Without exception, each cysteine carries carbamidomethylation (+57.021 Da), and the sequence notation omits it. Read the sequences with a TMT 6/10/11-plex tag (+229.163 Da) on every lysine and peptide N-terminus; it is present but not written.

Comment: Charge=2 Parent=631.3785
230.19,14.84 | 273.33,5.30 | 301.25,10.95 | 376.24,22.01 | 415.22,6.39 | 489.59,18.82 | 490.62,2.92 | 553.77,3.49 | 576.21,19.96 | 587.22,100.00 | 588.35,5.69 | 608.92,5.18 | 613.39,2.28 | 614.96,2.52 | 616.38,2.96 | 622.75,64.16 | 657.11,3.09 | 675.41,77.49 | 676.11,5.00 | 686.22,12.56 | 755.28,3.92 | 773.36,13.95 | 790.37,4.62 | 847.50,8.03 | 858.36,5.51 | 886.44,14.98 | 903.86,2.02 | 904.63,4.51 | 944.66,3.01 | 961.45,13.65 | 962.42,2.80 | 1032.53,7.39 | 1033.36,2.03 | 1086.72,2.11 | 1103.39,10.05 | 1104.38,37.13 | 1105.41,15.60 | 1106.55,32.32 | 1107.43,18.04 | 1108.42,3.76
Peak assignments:
376.24 → y1
576.21 → y3
675.41 → y4
790.37 → y5
847.50 → y6
961.45 → y7
301.25 → b1
415.22 → b2
587.22 → b4
686.22 → b5
773.36 → b6
886.44 → b7
755.28 → b6-H2O
858.36 → a7
622.75 → precursor-H2O 2+
588.35 → b4 isotope
962.42 → y7 isotope
Best candidate: ANGDVSLK (confidence 0.99)
Modified residues: only the fixed ones
Molecular formula: C49[13C]8H98N12[15N]2O17
Theoretical neutral mass: 1260.7443 Da
Precursor mass error: -1.5 ppm
Intensity explained: 65%
Neutral mass: 1260.742 Da

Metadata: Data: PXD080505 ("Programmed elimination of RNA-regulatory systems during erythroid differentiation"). The study covers Homo sapiens and Mus musculus. Conditions of this sample: material: sorted blood reticulocytes; method: TMT multiplexed, SPS-MS3 with FAIMS; fraction: BPRP fraction 04. Enzyme: trypsin. The fragmentation method was CID. MS2 resolution: low (0.5 m/z tolerance).